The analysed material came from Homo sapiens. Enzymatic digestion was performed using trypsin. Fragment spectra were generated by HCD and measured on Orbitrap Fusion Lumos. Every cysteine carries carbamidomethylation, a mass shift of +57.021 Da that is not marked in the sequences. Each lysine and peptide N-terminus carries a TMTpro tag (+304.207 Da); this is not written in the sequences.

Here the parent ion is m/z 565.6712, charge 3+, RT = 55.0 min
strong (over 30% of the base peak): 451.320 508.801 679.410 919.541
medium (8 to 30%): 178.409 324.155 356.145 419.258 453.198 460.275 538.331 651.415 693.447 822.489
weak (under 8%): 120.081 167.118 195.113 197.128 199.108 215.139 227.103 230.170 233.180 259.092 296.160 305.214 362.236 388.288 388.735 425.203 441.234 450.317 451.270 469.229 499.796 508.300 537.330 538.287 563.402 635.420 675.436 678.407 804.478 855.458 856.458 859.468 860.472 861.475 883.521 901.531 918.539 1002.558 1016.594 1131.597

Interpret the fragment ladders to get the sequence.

At charge 3+, a precursor m/z of 565.6712 gives a neutral mass of 1693.992 Da.

With water plus a proton (19.018) as the starting point, the y ladder from the C-terminus reads:
y1 451.320: +432.302 = K(+304.21)
y3 693.447: +242.127 = perhaps E + L/I (order unknown)
y4 822.489: +129.042 = E
y5 919.541: +97.052 = P
y6 1016.594: +97.053 = P
Between the last y ion and the whole peptide (MH+): 678.41 = a gap (residues unknown)

b series, reading in from the N-terminus, initial value a proton (1.007):
b1 362.236: +361.229 = G with the terminal +304.21
b2 419.258: +57.022 = G
b4 679.410: +260.152 = perhaps F + L/I (order unknown)
b? 1002.558: +323.148 = perhaps H + W (order unknown)
b? 1131.597: +129.039 = E
From the final b ion to the whole peptide (MH+ minus water): 545.39 = perhaps K(+304.21) + L/I (order unknown)

b 1131.597 plus y 451.320 differs from the neutral mass plus two protons by 113.09 = L/I

Putting the steps together: GG[260.152]PPEELK. This is not a full sequence. Each L may be isoleucine.

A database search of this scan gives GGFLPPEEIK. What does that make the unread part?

The gap of 260.152 is FL, calculated 260.152.
Peptide mass: 1693.990 Da (calculated).

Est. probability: 0.99
Ions assigned: 120.081 Imm-F; 167.118 int(PP-CO); 195.113 int(PP); 199.108 int(PE-CO); 227.103 int(PE); 259.092 int(EE); 305.214 cleaved tag; 324.155 int(PPE); 356.145 int(PEE); 362.236 b1; 419.258 b2; 451.270 y5-H2O^2; 451.320 y1; 453.198 int(PPEE); 460.275 y5^2; 469.229 int(PEEI); 499.796 y6-H2O^2; 508.801 y6^2; 538.331 a3; 651.415 a4; 675.436 y3-H2O; 679.410 b4; 693.447 y3; 804.478 y4-H2O; 822.489 y4; 901.531 y5-H2O; 919.541 y5; 1002.558 b7; 1016.594 y6; 1131.597 b8